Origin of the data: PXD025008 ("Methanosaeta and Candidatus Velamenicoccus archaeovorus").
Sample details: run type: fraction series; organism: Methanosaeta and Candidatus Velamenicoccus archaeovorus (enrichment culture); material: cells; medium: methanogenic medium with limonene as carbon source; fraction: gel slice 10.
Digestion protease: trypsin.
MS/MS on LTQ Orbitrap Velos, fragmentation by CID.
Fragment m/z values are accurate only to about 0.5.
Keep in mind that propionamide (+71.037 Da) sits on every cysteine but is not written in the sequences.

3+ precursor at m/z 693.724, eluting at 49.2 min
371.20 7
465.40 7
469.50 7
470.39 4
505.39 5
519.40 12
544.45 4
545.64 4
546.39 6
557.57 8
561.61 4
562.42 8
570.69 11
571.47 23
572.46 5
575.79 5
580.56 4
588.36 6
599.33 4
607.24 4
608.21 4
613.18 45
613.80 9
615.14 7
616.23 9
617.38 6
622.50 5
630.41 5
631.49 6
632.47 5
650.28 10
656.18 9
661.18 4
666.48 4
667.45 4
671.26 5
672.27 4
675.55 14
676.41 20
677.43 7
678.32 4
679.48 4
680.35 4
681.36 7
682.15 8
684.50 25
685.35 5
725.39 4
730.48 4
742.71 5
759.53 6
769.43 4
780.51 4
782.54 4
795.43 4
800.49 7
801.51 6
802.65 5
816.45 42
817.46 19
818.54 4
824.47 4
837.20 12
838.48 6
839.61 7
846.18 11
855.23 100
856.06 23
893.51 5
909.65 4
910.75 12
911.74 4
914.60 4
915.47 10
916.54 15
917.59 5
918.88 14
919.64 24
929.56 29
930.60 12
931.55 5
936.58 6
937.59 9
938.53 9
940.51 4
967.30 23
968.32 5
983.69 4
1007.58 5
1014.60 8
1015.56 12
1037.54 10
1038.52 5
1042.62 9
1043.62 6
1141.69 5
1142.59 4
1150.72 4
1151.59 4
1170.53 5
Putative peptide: IEKPEQVNVILGQSHFIK
Posterior probability: 99%
Next best: none
Chemical formula: C95H155N25O27; Theoretical neutral mass: 2078.1524 Da; Matched intensity: 47%; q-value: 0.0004; Precursor neutral mass: 2078.150 Da; Residues the ladder does not order: P4-Q6, G12-Q13
Fragment assignments: 855.23 -> y15 2+ | 613.18 -> y16 3+ | 816.45 -> y7 | 929.56 -> y8 | 967.30 -> b17 2+ | 571.47 -> y10 2+ | 817.46 -> y7 iso1 | 918.88 -> y16 2+ | 519.40 -> b9 2+ | 910.75 -> b16 2+ | 930.60 -> y8 iso1 | 837.20 -> b15 2+ | 846.18 -> y15-H2O 2+ | 1037.54 -> b9 | 1042.62 -> y9 | 938.53 -> b8 | 656.18 -> y17 3+ | 371.20 -> b3 | 631.49 -> y5 | 1043.62 -> y9 iso1 | 1038.52 -> b9 iso1 | 1141.69 -> y10 | 544.45 -> y4 | 1150.72 -> b10 | 824.47 -> b7 | 1142.59 -> y10 iso1 | 1151.59 -> b10 iso1 | 725.39 -> b6